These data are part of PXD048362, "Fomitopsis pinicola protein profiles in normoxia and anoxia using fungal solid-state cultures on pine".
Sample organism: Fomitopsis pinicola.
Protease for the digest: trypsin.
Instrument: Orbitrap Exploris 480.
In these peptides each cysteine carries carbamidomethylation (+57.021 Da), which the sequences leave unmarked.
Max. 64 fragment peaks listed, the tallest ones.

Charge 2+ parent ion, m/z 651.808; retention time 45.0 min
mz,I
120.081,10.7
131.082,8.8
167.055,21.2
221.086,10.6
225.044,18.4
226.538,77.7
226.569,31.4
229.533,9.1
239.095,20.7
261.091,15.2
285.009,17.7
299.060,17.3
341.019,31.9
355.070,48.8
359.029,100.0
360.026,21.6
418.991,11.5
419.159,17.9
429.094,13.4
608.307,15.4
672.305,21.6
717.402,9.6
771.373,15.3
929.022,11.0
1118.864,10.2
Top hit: SAMEIVGYGM[+15.9949]TK
ID confidence: 0.90
Next best: n/a
Bonds covered: 3 of 11; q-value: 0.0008; Source protein: Thiolase-like protein (FOMPIDRAFT_1124121, S8E890); Residues: 267-278; Precursor neutral mass: 1301.601 Da
Assigned peaks:
131.082,a2
419.159,b4
608.307,y6-CH4SO
672.305,y6
771.373,y7